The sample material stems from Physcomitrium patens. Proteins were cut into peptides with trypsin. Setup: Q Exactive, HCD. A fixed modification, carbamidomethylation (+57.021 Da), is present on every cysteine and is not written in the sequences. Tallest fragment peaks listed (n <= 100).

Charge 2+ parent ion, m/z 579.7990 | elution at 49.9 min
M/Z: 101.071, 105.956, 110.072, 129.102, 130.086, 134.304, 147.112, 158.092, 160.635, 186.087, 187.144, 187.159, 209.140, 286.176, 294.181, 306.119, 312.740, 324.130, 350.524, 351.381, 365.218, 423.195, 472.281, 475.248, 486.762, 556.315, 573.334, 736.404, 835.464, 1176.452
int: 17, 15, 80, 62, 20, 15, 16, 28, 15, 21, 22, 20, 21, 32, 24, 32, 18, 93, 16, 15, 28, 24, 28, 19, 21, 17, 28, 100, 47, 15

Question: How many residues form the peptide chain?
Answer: Residues: 10.

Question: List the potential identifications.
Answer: GEHVYTPVTR (prob. 99%)

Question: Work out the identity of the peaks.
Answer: 472.281 y4, 573.334 y5, 736.404 y6, 835.464 y7, 486.762 y8++, 324.130 b3, 423.195 b4, 158.092 y1-NH3, 556.315 y5-NH3, 306.119 b3-H2O, 110.072 imm(H)

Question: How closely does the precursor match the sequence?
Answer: That is an error of +0.5 ppm, since the calculated m/z is 579.7987.

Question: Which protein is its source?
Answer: Putative vacuaolar aspartic proteinase (Q70BT3), residues 246 to 255 (not unique: other genes encoding it, 1).

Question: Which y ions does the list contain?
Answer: y4, y5, y6, y7 and y8.

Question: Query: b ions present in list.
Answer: b3 and b4.